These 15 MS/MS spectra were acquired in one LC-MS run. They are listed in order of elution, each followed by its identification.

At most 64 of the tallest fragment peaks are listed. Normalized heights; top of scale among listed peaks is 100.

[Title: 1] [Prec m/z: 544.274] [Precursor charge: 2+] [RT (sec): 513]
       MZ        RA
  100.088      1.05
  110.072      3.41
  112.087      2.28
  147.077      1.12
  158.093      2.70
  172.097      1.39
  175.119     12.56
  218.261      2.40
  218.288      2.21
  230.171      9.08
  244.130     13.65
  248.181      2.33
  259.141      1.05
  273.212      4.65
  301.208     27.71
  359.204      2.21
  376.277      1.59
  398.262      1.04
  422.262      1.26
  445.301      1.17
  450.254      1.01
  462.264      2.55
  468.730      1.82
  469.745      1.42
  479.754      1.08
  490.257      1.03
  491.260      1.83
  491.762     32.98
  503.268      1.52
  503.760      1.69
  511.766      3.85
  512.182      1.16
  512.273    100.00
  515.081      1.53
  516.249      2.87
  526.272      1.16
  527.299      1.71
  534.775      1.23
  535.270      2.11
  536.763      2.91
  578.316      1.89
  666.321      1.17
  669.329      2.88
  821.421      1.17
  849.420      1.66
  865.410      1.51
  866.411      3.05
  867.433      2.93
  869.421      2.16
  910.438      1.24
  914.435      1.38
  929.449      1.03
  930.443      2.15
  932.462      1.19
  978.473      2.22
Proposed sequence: [TMT6plex]-GYQM[Oxidation]STR
Confidence: 0.90
Alternative assignments: nothing close
Formula: C42[13C]4H75N12[15N]O15S; Protein's organism: Rattus norvegicus
Explained peaks: 175.119 = y1, 450.254 = b2, 578.316 = b3, 158.093 = y1-NH3, 259.141 = y2-NH3, 422.262 = a2, 512.273 = precursor-CH4SO++, 535.270 = precursor-H2O++, 112.087 = imm R-NH3, 230.171 = whole tag

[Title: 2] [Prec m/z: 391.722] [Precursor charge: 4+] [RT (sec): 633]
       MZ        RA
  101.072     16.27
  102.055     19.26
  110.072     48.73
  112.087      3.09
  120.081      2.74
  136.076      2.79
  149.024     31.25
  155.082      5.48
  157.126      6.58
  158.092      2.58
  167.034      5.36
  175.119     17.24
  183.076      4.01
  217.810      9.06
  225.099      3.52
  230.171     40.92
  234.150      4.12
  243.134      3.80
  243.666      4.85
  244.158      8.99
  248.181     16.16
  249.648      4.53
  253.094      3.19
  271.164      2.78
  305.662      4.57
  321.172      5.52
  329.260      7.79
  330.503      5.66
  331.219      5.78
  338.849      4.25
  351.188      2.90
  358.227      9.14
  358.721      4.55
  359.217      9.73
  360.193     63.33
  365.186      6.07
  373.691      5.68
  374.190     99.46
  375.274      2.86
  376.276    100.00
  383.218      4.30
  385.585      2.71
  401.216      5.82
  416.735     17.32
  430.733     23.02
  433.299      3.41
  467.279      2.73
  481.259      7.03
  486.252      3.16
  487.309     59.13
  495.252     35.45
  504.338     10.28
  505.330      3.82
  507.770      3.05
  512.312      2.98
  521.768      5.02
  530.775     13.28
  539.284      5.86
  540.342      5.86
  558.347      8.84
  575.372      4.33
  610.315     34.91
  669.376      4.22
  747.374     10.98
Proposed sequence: [TMT6plex]-QHDHLEAQK[TMT6plex]
Confidence: 0.99
Alternative assignments: nothing close
Formula: C62[13C]8H112N18[15N]2O20; Protein's organism: Rattus norvegicus
Explained peaks: 376.276 = y1, 504.338 = y2, 575.372 = y3, 358.227 = b1, 610.315 = b3, 305.662 = b3++, 747.374 = b4, 374.190 = b4++, 430.733 = b5++, 495.252 = b6++, 330.503 = b6+++, 530.775 = b7++, 487.309 = y2-NH3, 244.158 = y2-NH3++, 558.347 = y3-NH3, 365.186 = b4-H2O++, 486.252 = b6-H2O++, 521.768 = b7-H2O++, 225.099 = internal HD-CO, 243.134 = internal LE, 253.094 = internal HD, 101.072 = imm Q, 102.055 = imm E, 110.072 = imm H, 230.171 = whole tag

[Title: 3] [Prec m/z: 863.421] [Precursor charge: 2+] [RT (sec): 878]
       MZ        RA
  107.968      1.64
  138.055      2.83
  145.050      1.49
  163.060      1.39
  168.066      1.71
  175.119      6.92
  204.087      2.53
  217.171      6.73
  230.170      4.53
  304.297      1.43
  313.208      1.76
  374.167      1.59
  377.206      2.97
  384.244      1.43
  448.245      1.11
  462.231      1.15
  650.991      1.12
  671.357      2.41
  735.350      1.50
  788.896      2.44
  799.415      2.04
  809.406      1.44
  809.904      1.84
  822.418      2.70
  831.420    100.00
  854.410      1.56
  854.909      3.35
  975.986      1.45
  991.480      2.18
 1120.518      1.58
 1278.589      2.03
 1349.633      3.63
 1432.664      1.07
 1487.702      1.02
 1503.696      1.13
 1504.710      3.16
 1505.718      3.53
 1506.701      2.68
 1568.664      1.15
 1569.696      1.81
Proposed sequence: [TMT6plex]-M[Oxidation]AGTEQSLNSASER
Confidence: 0.90
Alternative assignments: nothing close
Formula: C65[13C]4H117N20[15N]O28S; Protein's organism: Rattus norvegicus
Explained peaks: 175.119 = y1, 462.231 = y4, 991.480 = y9, 1120.518 = y10, 1278.589 = y12, 1349.633 = y13, 377.206 = b1, 448.245 = b2, 735.350 = b5, 374.167 = y3-NH3, 384.244 = b2-CH4SO, 671.357 = b5-CH4SO, 799.415 = b6-CH4SO, 831.420 = precursor-CH4SO++, 854.410 = precursor-H2O++, 854.909 = precursor-NH3++, 230.170 = whole tag

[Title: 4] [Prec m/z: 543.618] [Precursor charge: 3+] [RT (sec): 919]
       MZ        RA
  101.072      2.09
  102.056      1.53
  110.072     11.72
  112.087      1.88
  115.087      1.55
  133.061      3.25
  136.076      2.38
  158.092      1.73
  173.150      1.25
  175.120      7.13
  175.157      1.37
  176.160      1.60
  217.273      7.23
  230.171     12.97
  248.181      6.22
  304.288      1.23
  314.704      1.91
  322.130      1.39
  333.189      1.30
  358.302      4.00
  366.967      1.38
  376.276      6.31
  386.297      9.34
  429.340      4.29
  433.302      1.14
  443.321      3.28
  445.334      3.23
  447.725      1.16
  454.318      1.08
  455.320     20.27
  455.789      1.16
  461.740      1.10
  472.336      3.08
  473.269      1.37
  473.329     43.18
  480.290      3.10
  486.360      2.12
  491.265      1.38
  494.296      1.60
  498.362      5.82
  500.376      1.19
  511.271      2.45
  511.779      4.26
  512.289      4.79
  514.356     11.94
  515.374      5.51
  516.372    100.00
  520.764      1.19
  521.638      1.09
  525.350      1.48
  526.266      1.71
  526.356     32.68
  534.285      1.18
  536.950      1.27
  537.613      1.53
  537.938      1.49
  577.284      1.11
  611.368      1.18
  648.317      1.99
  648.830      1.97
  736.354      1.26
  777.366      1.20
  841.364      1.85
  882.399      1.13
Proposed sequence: [TMT6plex]-RLEHSEWESAR
Confidence: 0.90
Alternative assignments: nothing close
Formula: C67[13C]4H110N21[15N]O22; Protein's organism: Rattus norvegicus
Explained peaks: 175.120 = y1, 333.189 = y3, 648.317 = y5, 777.366 = y6, 314.704 = b3++, 491.265 = b6++, 648.830 = b8++, 158.092 = y1-NH3, 611.368 = b3-NH3, 537.613 = precursor-H2O+++, 537.938 = precursor-NH3+++, 102.056 = imm E, 110.072 = imm H, 112.087 = imm R-NH3, 230.171 = whole tag

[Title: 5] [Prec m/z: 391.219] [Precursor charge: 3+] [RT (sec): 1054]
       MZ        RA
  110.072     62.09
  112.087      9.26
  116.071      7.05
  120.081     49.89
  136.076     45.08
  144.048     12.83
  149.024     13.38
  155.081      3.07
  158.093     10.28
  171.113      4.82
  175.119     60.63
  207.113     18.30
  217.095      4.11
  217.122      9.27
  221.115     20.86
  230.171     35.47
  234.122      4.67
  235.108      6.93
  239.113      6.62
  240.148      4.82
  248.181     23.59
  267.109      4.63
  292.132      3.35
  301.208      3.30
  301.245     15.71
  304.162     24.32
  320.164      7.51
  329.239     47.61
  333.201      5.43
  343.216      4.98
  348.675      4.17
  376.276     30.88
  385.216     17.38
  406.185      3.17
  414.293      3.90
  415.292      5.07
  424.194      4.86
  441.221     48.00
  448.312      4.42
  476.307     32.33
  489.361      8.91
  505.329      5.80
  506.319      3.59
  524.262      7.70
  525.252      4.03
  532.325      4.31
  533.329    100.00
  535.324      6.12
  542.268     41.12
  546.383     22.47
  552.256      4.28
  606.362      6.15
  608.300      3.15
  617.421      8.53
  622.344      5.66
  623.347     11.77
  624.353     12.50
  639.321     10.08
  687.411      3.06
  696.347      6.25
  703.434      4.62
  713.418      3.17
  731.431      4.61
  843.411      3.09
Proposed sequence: [TMT6plex]-VFGPTHER
Confidence: 0.99
Alternative assignments: nothing close
Formula: C50[13C]4H83N14[15N]O14; Protein's organism: Rattus norvegicus
Explained peaks: 175.119 = y1, 304.162 = y2, 441.221 = y3, 221.115 = y3++, 542.268 = y4, 639.321 = y5, 320.164 = y5++, 696.347 = y6, 348.675 = y6++, 843.411 = y7, 329.239 = b1, 476.307 = b2, 533.329 = b3, 731.431 = b5, 158.093 = y1-NH3, 424.194 = y3-NH3, 524.262 = y4-H2O, 713.418 = b5-H2O, 301.245 = a1, 448.312 = a2, 505.329 = a3, 703.434 = a5, 385.216 = precursor-H2O+++, 155.081 = internal GP, 239.113 = internal TH, 267.109 = internal HE, 110.072 = imm H, 112.087 = imm R-NH3, 120.081 = imm F, 230.171 = whole tag

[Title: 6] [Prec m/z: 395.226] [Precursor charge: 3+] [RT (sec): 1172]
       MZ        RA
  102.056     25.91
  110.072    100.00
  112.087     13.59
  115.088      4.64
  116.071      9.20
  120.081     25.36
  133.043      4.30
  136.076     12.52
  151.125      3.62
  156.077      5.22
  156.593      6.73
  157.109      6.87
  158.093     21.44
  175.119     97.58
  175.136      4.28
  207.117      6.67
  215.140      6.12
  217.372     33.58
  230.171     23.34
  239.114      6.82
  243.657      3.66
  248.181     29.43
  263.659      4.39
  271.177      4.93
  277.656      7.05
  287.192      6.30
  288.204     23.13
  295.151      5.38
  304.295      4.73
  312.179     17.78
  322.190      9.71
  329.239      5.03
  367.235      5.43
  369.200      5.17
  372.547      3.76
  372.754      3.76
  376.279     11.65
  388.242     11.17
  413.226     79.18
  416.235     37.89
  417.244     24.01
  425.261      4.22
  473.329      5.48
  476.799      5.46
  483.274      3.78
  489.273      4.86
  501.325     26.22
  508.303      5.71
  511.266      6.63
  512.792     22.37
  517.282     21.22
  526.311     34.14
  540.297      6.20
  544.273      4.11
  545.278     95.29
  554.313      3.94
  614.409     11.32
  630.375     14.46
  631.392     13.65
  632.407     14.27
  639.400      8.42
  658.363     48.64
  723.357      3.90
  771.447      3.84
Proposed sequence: [TMT6plex]-GEELLTHR
Confidence: 0.99
Alternative assignments: nothing close
Formula: C48[13C]4H87N14[15N]O16; Protein's organism: Rattus norvegicus
Explained peaks: 175.119 = y1, 312.179 = y2, 156.593 = y2++, 413.226 = y3, 207.117 = y3++, 526.311 = y4, 263.659 = y4++, 639.400 = y5, 287.192 = b1, 416.235 = b2, 545.278 = b3, 658.363 = b4, 771.447 = b5, 157.109 = y1-H2O, 158.093 = y1-NH3, 295.151 = y2-NH3, 508.303 = y4-H2O, 388.242 = a2, 517.282 = a3, 215.140 = internal LT, 239.114 = internal TH, 102.056 = imm E, 110.072 = imm H, 112.087 = imm R-NH3, 230.171 = whole tag

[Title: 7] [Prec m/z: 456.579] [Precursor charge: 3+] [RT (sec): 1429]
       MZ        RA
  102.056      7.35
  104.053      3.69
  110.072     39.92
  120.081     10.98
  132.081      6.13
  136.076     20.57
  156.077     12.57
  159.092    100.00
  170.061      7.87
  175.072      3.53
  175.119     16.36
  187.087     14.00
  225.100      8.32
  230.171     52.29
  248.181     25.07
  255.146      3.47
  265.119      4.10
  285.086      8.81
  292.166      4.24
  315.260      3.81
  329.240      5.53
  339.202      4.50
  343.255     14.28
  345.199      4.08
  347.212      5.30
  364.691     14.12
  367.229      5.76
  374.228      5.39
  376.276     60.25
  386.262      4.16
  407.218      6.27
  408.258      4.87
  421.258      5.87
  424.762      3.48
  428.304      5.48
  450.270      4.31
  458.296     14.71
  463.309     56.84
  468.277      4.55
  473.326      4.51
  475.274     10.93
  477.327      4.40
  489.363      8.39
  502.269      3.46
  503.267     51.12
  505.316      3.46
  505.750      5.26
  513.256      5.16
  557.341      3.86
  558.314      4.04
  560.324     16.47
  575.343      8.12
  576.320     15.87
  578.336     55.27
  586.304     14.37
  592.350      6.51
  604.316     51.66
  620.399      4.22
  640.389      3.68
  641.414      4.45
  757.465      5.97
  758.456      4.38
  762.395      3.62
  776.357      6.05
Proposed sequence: [TMT6plex]-SGETWDSK[TMT6plex]
Confidence: 0.99
Alternative assignments: nothing close
Formula: C54[13C]8H96N12[15N]2O20
Explained peaks: 376.276 = y1, 463.309 = y2, 578.336 = y3, 374.228 = b2, 503.267 = b3, 604.316 = b4, 560.324 = y3-H2O, 586.304 = b4-H2O, 475.274 = a3, 576.320 = a4, 102.056 = imm E, 159.092 = imm W, 230.171 = whole tag

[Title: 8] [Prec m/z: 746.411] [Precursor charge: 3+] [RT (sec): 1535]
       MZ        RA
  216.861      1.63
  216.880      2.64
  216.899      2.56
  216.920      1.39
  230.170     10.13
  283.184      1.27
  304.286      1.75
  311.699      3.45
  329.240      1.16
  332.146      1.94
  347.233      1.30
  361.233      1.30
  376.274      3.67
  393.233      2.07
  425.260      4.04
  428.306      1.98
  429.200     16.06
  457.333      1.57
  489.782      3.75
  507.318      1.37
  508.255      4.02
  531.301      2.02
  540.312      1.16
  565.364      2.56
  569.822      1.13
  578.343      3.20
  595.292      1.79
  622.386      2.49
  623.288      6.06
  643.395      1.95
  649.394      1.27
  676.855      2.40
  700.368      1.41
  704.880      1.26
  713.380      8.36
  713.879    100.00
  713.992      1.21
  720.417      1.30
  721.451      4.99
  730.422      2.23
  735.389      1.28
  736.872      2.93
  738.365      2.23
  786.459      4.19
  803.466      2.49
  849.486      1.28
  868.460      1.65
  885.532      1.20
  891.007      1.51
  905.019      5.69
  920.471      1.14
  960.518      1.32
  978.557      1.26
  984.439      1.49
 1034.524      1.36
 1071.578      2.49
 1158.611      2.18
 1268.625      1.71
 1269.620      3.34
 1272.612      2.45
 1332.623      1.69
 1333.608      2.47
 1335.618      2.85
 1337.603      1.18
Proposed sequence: [TMT6plex]-VVHGVQETSGEVK[TMT6plex]PPSE
Confidence: 0.99
Alternative assignments: nothing close
Formula: C92[13C]8H163N23[15N]2O32; Protein's organism: Rattus norvegicus
Explained peaks: 332.146 = y3, 429.200 = y4, 786.459 = y5, 885.532 = y6, 1071.578 = y8, 1158.611 = y9, 329.240 = b1, 428.306 = b2, 565.364 = b3, 283.184 = b3++, 622.386 = b4, 311.699 = b4++, 721.451 = b5, 361.233 = b5++, 425.260 = b6++, 978.557 = b7, 489.782 = b7++, 540.312 = b8++, 676.855 = b11++, 905.019 = b13++, 531.301 = b8-H2O++, 643.395 = internal GEVK[TMT6plex], 230.170 = whole tag

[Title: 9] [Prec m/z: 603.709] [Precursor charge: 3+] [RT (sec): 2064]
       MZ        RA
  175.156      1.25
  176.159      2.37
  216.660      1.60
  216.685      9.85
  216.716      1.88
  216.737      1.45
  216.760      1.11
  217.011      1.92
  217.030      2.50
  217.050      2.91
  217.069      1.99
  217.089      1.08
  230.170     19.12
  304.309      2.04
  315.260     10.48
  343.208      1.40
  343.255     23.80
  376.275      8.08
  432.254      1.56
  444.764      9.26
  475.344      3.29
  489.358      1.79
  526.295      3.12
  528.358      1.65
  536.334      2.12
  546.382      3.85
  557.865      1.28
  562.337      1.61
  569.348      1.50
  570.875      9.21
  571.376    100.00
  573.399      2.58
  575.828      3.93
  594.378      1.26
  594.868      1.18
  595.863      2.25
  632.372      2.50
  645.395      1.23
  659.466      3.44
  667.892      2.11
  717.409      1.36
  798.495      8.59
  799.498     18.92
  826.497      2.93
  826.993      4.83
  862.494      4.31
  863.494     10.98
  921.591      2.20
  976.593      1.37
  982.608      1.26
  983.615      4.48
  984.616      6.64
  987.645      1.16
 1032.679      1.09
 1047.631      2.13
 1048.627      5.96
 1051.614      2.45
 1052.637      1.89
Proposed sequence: [TMT6plex]-EK[TMT6plex]GDYVLAVK[TMT6plex]
Confidence: 0.90
Alternative assignments: nothing close
Formula: C75[13C]12H144N15[15N]3O22; Protein's organism: Rattus norvegicus
Explained peaks: 376.275 = y1, 475.344 = y2, 546.382 = y3, 659.466 = y4, 921.591 = y6, 444.764 = b4++, 526.295 = b5++, 575.828 = b6++, 632.372 = b7++, 667.892 = b8++, 230.170 = whole tag

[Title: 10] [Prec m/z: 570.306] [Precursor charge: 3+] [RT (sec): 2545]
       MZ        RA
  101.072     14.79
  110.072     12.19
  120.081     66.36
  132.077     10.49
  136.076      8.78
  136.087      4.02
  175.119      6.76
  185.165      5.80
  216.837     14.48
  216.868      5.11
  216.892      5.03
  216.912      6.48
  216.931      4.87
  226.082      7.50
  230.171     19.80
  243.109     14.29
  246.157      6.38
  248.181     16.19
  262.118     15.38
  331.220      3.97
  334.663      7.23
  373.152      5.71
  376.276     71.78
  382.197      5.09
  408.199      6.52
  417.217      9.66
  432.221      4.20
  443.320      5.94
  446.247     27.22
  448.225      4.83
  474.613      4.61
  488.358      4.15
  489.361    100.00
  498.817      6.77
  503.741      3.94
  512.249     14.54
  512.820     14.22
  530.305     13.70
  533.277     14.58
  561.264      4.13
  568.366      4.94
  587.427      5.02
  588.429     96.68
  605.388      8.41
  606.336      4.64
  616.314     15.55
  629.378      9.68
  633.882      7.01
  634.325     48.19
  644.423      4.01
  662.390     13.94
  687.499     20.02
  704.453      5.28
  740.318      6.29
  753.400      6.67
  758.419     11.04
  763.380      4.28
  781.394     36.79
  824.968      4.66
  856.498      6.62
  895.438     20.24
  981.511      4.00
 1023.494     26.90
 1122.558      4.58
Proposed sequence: [TMT6plex]-LLTSPDISYDEAR
Confidence: 0.90
Alternative assignments: nothing close
Formula: C72[13C]4H122N17[15N]O26
Explained peaks: 175.119 = y1, 246.157 = y2, 740.318 = y6, 644.423 = b4, 856.498 = b6, 136.076 = imm Y, 230.171 = whole tag

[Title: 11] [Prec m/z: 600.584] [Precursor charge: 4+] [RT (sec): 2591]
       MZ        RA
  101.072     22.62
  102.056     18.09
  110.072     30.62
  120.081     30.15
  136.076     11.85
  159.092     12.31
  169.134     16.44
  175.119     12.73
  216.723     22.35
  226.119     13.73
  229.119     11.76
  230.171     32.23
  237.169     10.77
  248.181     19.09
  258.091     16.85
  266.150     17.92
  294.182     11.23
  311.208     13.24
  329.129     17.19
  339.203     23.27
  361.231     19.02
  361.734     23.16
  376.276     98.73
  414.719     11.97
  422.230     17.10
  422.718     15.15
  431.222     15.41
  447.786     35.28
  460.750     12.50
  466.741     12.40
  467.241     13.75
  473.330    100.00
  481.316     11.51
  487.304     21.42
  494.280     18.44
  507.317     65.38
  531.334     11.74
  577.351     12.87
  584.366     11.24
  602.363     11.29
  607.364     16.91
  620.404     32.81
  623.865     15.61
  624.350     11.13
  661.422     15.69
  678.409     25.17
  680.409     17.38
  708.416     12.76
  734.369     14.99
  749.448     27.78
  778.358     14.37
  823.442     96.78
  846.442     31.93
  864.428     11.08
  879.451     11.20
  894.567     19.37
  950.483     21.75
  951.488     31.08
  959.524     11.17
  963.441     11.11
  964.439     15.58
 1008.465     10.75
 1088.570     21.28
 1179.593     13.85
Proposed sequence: [TMT6plex]-TYITDPVSAPC[Carbamidomethyl]APPVQPK[TMT6plex]
Confidence: 0.90
Alternative assignments: nothing close
Formula: C103[13C]8H177N23[15N]2O31S; Protein's organism: Rattus norvegicus
Explained peaks: 376.276 = y1, 473.330 = y2, 237.169 = y2++, 894.567 = y6, 447.786 = y6++, 494.280 = b2, 607.364 = b3, 708.416 = b4, 823.442 = b5, 584.366 = y3-NH3, 266.150 = internal APP, 294.182 = internal PPV, 329.129 = internal APC[Carbamidomethyl], 101.072 = imm Q, 136.076 = imm Y, 230.171 = whole tag
Looks chimeric with: [TMT6plex]-SLTC[Carbamidomethyl]TSAVEIMK[TMT6plex], 3+, precursor 600.00. Ions: 507.317 = y2, 531.334 = b3, 620.404 = y3, 749.448 = y4, 879.451 = b6, 950.483 = b7

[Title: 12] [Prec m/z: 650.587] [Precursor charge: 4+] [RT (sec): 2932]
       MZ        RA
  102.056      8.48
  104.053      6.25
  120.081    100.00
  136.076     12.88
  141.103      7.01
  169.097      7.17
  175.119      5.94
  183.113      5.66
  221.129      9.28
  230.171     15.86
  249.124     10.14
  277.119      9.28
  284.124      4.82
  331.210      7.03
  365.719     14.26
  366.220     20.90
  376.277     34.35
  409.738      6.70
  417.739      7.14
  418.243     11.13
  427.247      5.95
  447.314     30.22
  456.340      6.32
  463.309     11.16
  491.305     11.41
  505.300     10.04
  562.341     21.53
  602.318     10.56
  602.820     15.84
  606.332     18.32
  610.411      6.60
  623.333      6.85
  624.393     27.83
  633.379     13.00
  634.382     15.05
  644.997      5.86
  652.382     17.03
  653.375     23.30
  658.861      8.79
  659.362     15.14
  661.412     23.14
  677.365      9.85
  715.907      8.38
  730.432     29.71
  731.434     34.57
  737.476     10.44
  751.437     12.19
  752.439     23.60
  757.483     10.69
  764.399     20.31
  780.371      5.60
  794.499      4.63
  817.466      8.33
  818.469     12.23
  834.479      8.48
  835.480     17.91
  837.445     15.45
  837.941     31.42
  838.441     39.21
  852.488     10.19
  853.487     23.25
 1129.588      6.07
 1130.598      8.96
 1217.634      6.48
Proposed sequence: [TMT6plex]-SPPLIGSESAYEDFLSADDK[TMT6plex]
Confidence: 0.90
Alternative assignments: nothing close
Formula: C110[13C]8H181N23[15N]2O40; Protein's organism: Rattus norvegicus
Explained peaks: 376.277 = y1, 491.305 = y2, 606.332 = y3, 677.365 = y4, 764.399 = y5, 624.393 = b4, 737.476 = b5, 794.499 = b6, 659.362 = y4-H2O, 102.056 = imm E, 120.081 = imm F, 136.076 = imm Y, 230.171 = whole tag

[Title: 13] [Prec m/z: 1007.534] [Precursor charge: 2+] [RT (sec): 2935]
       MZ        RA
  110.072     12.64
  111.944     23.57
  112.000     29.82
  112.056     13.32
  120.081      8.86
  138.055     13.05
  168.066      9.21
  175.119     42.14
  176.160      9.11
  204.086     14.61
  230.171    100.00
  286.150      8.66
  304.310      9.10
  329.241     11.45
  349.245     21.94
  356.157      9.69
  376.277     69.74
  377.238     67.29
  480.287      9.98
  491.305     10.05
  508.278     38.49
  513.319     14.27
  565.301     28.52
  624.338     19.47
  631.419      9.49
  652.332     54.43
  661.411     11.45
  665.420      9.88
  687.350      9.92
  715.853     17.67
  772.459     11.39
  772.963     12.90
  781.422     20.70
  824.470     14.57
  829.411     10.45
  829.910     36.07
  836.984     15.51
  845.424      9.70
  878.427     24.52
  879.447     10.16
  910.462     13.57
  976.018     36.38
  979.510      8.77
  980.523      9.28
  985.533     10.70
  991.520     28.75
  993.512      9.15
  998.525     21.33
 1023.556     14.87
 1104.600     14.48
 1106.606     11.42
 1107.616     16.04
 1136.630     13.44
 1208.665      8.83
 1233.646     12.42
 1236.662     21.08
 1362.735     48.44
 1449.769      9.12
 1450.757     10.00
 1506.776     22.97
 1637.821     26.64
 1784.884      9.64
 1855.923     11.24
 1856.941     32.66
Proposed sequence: [TMT6plex]-FMGSPEIIETTLYQR
Confidence: 0.99
Alternative assignments: nothing close
Formula: C88[13C]4H145N20[15N]O27S; Protein's organism: Rattus norvegicus
Explained peaks: 175.119 = y1, 781.422 = y6, 910.462 = y7, 1023.556 = y8, 1136.630 = y9, 1362.735 = y11, 1449.769 = y12, 1506.776 = y13, 1637.821 = y14, 377.238 = b1, 508.278 = b2, 565.301 = b3, 652.332 = b4, 878.427 = b6, 991.520 = b7, 1104.600 = b8, 1233.646 = b9, 286.150 = y2-NH3, 624.338 = y10-H2O++, 349.245 = a1, 480.287 = a2, 998.525 = precursor-H2O++, 120.081 = imm F, 230.171 = whole tag

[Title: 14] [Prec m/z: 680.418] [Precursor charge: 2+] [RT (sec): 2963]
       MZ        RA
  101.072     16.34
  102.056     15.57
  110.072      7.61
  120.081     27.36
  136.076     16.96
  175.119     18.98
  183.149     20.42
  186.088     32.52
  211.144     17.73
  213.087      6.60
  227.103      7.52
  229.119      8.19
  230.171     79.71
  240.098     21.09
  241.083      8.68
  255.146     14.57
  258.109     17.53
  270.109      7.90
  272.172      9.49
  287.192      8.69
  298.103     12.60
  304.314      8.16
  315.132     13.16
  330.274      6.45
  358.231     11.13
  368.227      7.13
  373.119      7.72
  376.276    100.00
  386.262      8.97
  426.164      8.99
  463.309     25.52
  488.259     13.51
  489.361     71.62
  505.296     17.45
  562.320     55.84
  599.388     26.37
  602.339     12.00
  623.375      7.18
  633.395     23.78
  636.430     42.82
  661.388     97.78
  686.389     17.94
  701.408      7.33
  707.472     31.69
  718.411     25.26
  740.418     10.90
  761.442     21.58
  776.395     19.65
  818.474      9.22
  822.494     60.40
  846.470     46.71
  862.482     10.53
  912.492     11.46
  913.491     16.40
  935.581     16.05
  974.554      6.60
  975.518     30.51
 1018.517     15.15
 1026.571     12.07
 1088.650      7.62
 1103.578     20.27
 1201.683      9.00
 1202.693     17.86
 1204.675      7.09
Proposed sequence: [TMT6plex]-GVFLDTILPR
Confidence: 0.90
Alternative assignments: nothing close
Formula: C61[13C]4H107N14[15N]O16
Explained peaks: 175.119 = y1, 272.172 = y2, 599.388 = y5, 974.554 = y8, 287.192 = b1, 386.262 = b2, 761.442 = b5, 862.482 = b6, 1088.650 = b8, 255.146 = y2-NH3, 368.227 = y3-NH3, 120.081 = imm F, 230.171 = whole tag

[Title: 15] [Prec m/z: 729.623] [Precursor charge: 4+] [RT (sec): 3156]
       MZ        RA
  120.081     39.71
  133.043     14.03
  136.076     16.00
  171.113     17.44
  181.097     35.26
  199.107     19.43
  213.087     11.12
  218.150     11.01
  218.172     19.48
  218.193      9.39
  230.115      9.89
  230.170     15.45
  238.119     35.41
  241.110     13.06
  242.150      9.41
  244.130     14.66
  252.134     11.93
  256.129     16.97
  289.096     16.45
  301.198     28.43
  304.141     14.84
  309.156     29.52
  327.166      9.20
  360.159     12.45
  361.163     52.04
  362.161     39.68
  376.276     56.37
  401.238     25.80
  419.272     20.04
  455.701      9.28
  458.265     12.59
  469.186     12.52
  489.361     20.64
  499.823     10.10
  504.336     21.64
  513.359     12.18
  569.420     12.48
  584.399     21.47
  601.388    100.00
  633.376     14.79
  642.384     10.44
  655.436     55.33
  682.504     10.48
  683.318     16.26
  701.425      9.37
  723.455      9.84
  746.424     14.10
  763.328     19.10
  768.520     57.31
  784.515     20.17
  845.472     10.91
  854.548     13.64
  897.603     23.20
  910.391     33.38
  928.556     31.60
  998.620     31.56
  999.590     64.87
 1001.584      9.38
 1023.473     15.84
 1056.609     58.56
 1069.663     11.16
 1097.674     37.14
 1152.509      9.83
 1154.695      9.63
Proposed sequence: [TMT6plex]-GC[Carbamidomethyl]DSNFIENVLGYPDFGSIPQK[TMT6plex]
Confidence: 0.90
Alternative assignments: nothing close
Formula: C125[13C]8H201N29[15N]2O40S; Protein's organism: Rattus norvegicus
Explained peaks: 376.276 = y1, 504.336 = y2, 601.388 = y3, 301.198 = y3++, 763.328 = b5, 910.391 = b6, 1023.473 = b7, 1152.509 = b8, 360.159 = internal PDF, 120.081 = imm F, 133.043 = imm C(cam), 136.076 = imm Y, 230.170 = whole tag

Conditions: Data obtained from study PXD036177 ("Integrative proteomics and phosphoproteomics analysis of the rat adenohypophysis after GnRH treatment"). Organism: Rattus norvegicus. Experimental condition: material: adenohypophysis; multiplexed conditions: negative control and GnRH (gonadorelin) treated. The protease used was trypsin. The spectra come from Q Exactive HF, and fragmentation was by HCD.